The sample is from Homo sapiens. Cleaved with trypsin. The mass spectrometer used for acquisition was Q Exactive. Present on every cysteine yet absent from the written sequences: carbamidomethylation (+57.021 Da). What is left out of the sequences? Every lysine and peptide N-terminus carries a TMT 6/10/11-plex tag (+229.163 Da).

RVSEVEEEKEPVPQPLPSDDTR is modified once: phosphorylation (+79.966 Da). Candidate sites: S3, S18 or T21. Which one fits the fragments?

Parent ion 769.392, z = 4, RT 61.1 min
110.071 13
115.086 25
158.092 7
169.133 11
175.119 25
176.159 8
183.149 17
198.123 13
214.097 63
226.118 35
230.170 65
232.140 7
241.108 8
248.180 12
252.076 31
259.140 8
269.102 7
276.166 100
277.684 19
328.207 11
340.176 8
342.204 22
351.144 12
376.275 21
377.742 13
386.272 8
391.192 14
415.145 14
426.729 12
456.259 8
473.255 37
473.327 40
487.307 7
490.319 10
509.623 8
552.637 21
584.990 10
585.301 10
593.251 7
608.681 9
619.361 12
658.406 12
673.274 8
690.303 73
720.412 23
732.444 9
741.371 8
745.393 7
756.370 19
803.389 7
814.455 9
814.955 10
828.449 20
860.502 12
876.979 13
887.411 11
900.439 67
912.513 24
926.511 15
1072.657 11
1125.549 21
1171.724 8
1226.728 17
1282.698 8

The peptide is RVS[+79.9663]EVEEEKEPVPQPLPSDDTR, with the modification on S3. On the basis of y6 at 690.303, y8 at 900.439 and y10 at 1125.549, the site that fits is S3, not S18. There is a fit between y2 at 276.166, y6 at 690.303 and y8 at 900.439 and S3, and none between y2 at 276.166, y6 at 690.303 and y8 at 900.439 and T21.

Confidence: near certain, 99%
Interpreted peaks:
158.092	y1-17
175.119	y1
230.170	cleaved tag
259.140	y2-17
276.166	y2
277.684	b3-98^2
342.204	b4-98^2
386.272	b1
391.192	y3
415.145	int PSDD
456.259	b6-98^2
585.301	b10^3
593.251	y5
673.274	y6-17
690.303	y6
745.393	int EEEK
803.389	y7
828.449	b10-98^2
876.979	b11-98^2
900.439	y8
926.511	b12-98^2
1125.549	y10